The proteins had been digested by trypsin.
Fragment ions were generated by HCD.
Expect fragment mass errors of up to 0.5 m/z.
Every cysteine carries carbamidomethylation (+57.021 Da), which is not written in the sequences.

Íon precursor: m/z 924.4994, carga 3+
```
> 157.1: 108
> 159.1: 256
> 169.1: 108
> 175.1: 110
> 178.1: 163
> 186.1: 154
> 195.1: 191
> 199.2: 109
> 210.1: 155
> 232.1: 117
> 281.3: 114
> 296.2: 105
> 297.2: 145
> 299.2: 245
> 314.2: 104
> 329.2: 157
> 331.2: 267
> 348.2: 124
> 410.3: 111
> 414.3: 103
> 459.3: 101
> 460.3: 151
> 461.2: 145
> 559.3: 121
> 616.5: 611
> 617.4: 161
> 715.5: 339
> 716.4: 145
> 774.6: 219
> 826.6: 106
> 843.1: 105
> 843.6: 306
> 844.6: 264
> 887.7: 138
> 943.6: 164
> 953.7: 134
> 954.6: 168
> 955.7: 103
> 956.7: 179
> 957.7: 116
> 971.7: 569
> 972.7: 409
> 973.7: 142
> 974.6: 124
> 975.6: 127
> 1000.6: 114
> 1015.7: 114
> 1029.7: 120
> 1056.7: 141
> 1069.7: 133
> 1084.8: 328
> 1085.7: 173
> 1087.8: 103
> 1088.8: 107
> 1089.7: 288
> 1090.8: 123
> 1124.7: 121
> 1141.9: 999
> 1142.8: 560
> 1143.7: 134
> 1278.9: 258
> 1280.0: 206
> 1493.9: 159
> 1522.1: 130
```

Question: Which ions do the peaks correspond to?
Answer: [(175.1, "y1 +R"), (232.1, "y2 +G"), (331.2, "y3 +V"), (460.3, "y4 +E"), (559.3, "y5 +V"), (616.5, "y6 +G"), (715.5, "y7 +V"), (843.6, "y8 +Q"), (971.7, "y9 +Q"), (1084.8, "y10 +I"), (1141.9, "y11 +G"), (1278.9, "y12 +H"), (1522.1, "y14 +NE"), (843.1, "y15^2+ +Y"), (186.1, "b2 +KG"), (299.2, "b3 +I"), (774.6, "b7"), (887.7, "b8 +L"), (1087.8, "b10 +SI"), (1493.9, "b13 +YNE"), (826.6, "y8-NH3"), (953.7, "y9-H2O"), (954.6, "y9-NH3"), (1124.7, "y11-NH3"), (169.1, "b2-NH3"), (281.3, "b3-H2O"), (410.3, "b4-NH3"), (1069.7, "b10-H2O or b19-H2O^2+"), (617.4, "y6 isotope"), (716.4, "y7 isotope"), (955.7, "y9-NH3 isotope"), (972.7, "y9 isotope"), (1085.7, "y10 isotope"), (1142.8, "y11 isotope"), (1280.0, "y12 isotope")]

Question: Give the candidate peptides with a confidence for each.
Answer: KGIQSFLLSIYNEHGIQQVGVEVGR [near certain]